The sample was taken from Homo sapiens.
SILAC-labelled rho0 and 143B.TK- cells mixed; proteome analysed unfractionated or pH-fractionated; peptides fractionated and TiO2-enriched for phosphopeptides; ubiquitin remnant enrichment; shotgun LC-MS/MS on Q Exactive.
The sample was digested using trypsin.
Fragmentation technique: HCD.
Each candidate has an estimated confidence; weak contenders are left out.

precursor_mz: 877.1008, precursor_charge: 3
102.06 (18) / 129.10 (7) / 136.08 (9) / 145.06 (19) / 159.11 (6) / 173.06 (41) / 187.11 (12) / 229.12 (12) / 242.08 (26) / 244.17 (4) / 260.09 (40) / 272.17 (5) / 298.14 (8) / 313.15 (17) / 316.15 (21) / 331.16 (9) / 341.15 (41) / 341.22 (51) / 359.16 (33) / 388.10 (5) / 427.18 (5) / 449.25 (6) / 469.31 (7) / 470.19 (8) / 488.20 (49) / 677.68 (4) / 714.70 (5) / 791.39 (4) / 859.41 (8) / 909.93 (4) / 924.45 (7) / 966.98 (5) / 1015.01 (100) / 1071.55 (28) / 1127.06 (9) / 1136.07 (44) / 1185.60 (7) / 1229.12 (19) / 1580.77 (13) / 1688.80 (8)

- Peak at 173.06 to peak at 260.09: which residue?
  Peak-to-peak difference 87.03; matches serine (S), residue mass 87.03.

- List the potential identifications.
  1. (+43.01)-ESVELPLTHPEYYEEMGIKPPK	almost certain

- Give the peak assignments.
  102.06 -> E immonium, 129.10 -> y1-H2O+, 136.08 -> Y immonium, 145.06 -> a1+, 159.11 -> internal SV-CO, 173.06 -> b1+, 187.11 -> internal SV, 229.12 -> internal VE, 242.08 -> b2-H2O+, 244.17 -> y2+, 260.09 -> b2+, 298.14 -> internal SVE-H2O, 316.15 -> internal SVE, 331.16 -> a3+, 341.15 -> b3-H2O+, 341.22 -> y3+, 359.16 -> b3+, 449.25 -> internal PLTH, 469.31 -> y4+, 470.19 -> b4-H2O+, 488.20 -> b4+, 859.41 -> y14++, 909.93 -> y15++, 1015.01 -> y17++, 1071.55 -> y18++, 1127.06 -> y19-H2O++, 1136.07 -> y19++, 1185.60 -> y20++, 1229.12 -> y21++, 1580.77 -> y13+

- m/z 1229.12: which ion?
  The signal at m/z 1229.12 is annotated y21++: the last 21 residues (SVELPLTHPEYYEEMGIKPPK), charge 2+.

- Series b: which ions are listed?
  b1, b2, b3 and b4.

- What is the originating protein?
  26S proteasome regulatory subunit 4 (PSMC1, P62191), residues 199 to 220.

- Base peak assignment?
  m/z 1015.01 = y17++; the last 17 residues (PLTHPEYYEEMGIKPPK), charge 2+.